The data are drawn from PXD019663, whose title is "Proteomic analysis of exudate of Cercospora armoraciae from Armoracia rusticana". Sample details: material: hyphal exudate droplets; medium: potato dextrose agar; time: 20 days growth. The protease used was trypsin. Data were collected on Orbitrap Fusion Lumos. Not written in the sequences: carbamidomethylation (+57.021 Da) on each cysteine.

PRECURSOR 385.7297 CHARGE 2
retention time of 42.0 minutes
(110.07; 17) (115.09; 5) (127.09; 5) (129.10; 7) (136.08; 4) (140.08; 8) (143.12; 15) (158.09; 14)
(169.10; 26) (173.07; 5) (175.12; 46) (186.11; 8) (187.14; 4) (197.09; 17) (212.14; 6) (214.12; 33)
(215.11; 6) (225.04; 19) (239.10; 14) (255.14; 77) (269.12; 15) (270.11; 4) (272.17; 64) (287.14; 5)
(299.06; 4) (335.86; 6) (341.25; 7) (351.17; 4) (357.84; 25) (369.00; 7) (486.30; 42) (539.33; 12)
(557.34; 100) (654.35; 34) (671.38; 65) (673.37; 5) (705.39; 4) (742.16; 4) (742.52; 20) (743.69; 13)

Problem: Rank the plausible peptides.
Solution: VNATIPR
P(correct): 95%

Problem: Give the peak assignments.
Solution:
175.12: y1+
272.17: y2+
486.30: y4+
557.34: y5+
671.38: y6+
214.12: b2+
158.09: y1-NH3+
255.14: y2-NH3+
539.33: y5-H2O+
654.35: y6-NH3+
197.09: b2-NH3+
269.12: internal NAT-H2O
287.14: internal NAT

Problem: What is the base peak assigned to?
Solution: The m/z 557.34 peak is y5+, meaning the last 5 residues (ATIPR), charge 1+.

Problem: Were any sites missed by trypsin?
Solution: The peptide contains none.